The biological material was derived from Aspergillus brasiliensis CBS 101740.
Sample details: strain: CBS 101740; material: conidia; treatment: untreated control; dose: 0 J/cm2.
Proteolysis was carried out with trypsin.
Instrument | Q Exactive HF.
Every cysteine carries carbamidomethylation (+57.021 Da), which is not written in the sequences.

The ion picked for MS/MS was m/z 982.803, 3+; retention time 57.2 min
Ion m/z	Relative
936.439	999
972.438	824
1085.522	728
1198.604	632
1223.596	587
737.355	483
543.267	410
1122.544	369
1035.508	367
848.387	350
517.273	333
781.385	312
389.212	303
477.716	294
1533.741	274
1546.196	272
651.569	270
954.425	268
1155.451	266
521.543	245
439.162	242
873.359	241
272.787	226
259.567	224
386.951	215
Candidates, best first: {"HASTVEM(ox)TVLLSQM(ox)YTSVAQGYQNQK": "90%"}
Modifications: oxidation on M7 and oxidation on M14
Formula: C125H200N34O44S2
Share of listed intensity explained: 76%
Bonds covered: 11 of 25
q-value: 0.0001
Protein: Nephrocystin 3-like N-terminal domain-containing protein (ASPBRDRAFT_211648, A0A1L9U3L0)
Taxon: Aspergillus brasiliensis
Observed mass: 2945.387 Da
Annotation: 389.212 [y3] | 439.162 [int(QM(ox)Y)] | 477.716 [b9-18^2] | 517.273 [y4] | 543.267 [b10^2] | 737.355 [y6] | 848.387 [y7-17] | 873.359 [b8] | 936.439 [y8] | 954.425 [b9-18] | 972.438 [b9] | 1035.508 [y9] | 1085.522 [b10] | 1122.544 [y10] | 1198.604 [b11] | 1223.596 [y11]